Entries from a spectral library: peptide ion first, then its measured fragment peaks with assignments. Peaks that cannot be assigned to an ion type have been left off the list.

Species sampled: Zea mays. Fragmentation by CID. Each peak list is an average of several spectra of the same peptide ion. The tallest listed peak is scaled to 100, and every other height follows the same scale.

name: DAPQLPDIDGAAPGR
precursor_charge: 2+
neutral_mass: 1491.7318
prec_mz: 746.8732
idx	mz	Abund	assignment
1	1307.65	1	y13 isotope
2	1306.66	1	y13
3	1209.60	3	y12
4	1192.59	1	y12-NH3
5	1164.54	2	b12
6	1093.50	1	b11
7	1081.55	15	y11
8	968.47	100	y10
9	871.41	5	y9
10	756.39	8	y8
11	737.86	2	parent-H2O(2+)
12	689.35	1	y14(2+)
13	664.36	1	PQLPDI internal
14	653.83	76	y13(2+)
15	645.32	7	y13-NH3(2+)
16	643.30	10	y7
17	622.31	2	b6
18	551.28	2	PQLPD internal
19	541.28	4	y11(2+)
20	528.28	10	y6
21	525.26	37	b5
22	508.24	2	b5-NH3
23	507.25	1	b5-H2O
24	497.26	10	a5
25	484.74	3	y10(2+)
26	471.26	2	y5
27	454.22	2	QLPD internal
28	412.17	21	b4
29	400.22	5	y4
30	394.17	3	b4-H2O
31	384.18	2	a4
32	329.19	9	y3
33	284.12	2	b3
$$$$
Estimated confidence: 99%

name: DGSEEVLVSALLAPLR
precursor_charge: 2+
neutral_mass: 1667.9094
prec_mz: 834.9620
idx	mz	Abund	assignment
1	1151.75	18	y11
2	1052.67	54	y10
3	939.59	47	y9
4	840.52	100	y8
5	829.38	42	b8
6	753.49	27	y7
7	730.32	50	b7
8	682.45	32	y6
9	617.23	50	b6
10	569.37	31	y5
11	500.16	16	b5-H2O
12	456.29	26	y4
13	385.25	43	y3
$$$$
Estimated confidence: 99%

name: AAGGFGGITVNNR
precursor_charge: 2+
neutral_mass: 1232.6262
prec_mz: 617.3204
idx	mz	Abund	assignment
1	1091.54	23	y11
2	1034.52	12	y10
3	1017.51	31	y10-NH3
4	977.50	13	y9
5	830.43	100	y8
6	773.41	58	y7
7	716.39	12	y6
8	608.30	16	parent-H2O(2+)
9	603.31	77	y5
10	586.27	10	y5-NH3
11	518.22	12	b7
12	490.23	17	a7
13	461.21	10	b6
14	333.15	10	AGGF internal
15	200.10	9	b3
$$$$
Estimated confidence: 99%

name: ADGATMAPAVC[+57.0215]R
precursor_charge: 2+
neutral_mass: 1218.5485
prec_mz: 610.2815
idx	mz	Abund	assignment
1	1033.48	8	y10
2	976.45	8	y9
3	905.42	51	y8
4	804.37	62	y7
5	673.33	66	y6
6	618.25	8	b7
7	602.30	100	y5
8	600.23	11	b7-H2O
9	585.27	7	y5-NH3
10	547.21	6	b6
11	529.20	11	b6-H2O
12	505.25	5	y4
13	398.16	11	b5-H2O
14	244.09	12	b3
$$$$
Estimated confidence: 99%

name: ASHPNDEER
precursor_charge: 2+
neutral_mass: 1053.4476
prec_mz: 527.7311
idx	mz	Abund	assignment
1	983.40	3	y8
2	896.37	5	y7
3	862.33	1	b8-H2O
4	759.32	100	y6
5	751.29	6	b7
6	742.30	5	y6-NH3
7	662.27	7	y5
8	622.25	3	b6
9	585.20	1	PNDEE internal
10	518.72	2	parent-H2O(2+)
11	507.22	2	b5
12	492.21	6	y8(2+)
13	448.69	18	y7(2+)
14	439.68	4	y7-H2O(2+)
15	433.20	2	y3
16	304.16	4	y2
17	296.13	7	b3
18	235.12	3	HP internal
$$$$
Estimated confidence: 99%